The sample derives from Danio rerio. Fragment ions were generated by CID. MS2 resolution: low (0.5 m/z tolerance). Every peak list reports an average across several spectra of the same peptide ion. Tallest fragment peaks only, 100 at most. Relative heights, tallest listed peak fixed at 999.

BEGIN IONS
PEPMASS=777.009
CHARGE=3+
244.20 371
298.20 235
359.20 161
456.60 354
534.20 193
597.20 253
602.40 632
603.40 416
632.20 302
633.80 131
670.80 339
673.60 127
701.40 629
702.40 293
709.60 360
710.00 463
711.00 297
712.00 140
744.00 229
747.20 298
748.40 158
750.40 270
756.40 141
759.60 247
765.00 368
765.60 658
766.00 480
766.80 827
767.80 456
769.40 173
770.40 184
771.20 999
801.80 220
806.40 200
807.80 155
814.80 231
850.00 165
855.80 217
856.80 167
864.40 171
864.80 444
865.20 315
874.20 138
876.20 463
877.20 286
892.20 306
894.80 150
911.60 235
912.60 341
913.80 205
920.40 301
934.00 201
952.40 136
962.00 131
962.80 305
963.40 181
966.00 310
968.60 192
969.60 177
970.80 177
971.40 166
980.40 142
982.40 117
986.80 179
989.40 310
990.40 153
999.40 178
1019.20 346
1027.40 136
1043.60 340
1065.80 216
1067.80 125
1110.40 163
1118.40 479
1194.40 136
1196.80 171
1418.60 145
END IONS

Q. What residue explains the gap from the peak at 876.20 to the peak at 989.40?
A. Peak-to-peak difference 113.20; matches leucine or isoleucine (L/I), residue mass 113.08.

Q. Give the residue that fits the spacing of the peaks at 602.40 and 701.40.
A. Here the gap is 99.00, a match for valine (V) with its residue mass of 99.07.

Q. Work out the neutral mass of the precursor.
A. Mass (neutral) 2328.005 Da, computed as (m/z − 1.00728) × 3.

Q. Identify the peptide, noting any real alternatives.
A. {"DC(+57.02)LGGEDELEENGPIVENDPK": 0.99}

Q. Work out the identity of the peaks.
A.
244.20: y_2
359.20: y_3
602.40: y_5
632.20: b_6
670.80: y_12(2+)
701.40: y_6
702.40: y_6+i
710.00: b_13(2+)
747.20: b_7
771.20: prec-18(3+)
814.80: b_15(2+)
864.80: b_16(2+)
876.20: b_8
877.20: b_8+i
911.60: y_8
962.00: y_18-18(2+)
968.60: y_9
971.40: b_9-18 or y_18(2+)
989.40: b_9
990.40: b_9+i
1027.40: y_19(2+)
1043.60: b_19(2+)
1118.40: b_10
1418.60: b_13

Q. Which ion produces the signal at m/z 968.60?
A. The peak at m/z 968.60 comes from y_9, that is, the last 9 residues (GPIVENDPK), charge 1+.

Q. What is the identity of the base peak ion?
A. That's prec-18(3+) at m/z 771.20, in other words the whole peptide after loss of water.

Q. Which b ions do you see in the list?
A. b6, b7, b8, b9, b10, b13, b15, b16 and b19.